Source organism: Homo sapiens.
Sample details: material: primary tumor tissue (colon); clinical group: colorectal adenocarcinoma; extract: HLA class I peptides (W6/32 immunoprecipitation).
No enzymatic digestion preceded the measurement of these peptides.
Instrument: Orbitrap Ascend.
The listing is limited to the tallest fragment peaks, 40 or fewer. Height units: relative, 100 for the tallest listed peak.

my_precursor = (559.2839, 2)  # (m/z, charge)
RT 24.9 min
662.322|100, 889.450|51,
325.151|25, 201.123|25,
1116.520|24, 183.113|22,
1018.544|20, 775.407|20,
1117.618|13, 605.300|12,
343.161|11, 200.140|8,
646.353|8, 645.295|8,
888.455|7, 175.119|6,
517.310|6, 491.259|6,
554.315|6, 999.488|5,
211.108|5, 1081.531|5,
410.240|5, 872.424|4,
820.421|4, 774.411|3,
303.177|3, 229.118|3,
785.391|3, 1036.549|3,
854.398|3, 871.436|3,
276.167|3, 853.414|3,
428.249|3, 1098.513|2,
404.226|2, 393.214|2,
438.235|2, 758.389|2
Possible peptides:
1. EVNIGNSQTR, almost certain
Modifications: none
Formula: C44H76N16O18
Share of listed intensity explained: 64%
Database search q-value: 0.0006
Source protein: Exophilin-5 (EXPH5, Q8NEV8)
Position in protein: 1432-1441
Taxon: Homo sapiens
Measured neutral mass: 1116.553 Da
Order not fixed by the main ion series: E1-V2
Peak annotations:
662.322|100 (y6), 889.450|51 (y8),
325.151|25 (b3-H2O), 201.123|25 (a2),
1116.520|24 (?), 183.113|22 (?),
1018.544|20 (?), 775.407|20 (y7),
1117.618|13 (?), 605.300|12 (y5),
343.161|11 (b3), 200.140|8 (?),
646.353|8 (?), 645.295|8 (y6-NH3),
888.455|7 (?), 175.119|6 (y1),
517.310|6 (?), 491.259|6 (y4),
554.315|6 (?), 999.488|5 (?),
211.108|5 (b2-H2O), 1081.531|5 (?),
410.240|5 (?), 872.424|4 (y8-NH3),
820.421|4 (?), 774.411|3 (?),
303.177|3 (?), 229.118|3 (b2),
785.391|3 (?), 1036.549|3 (?),
854.398|3 (?), 871.436|3 (y8-H2O),
276.167|3 (y2), 853.414|3 (?),
428.249|3 (?), 1098.513|2 (?),
404.226|2 (y3), 393.214|2 (?),
438.235|2 (b4-H2O), 758.389|2 (?)
Likely also present: EVNQETIQR (2+, m/z 558.79): 303.177 y2, 517.310 y4, 646.353 y5, 774.411 y6, 888.455 y7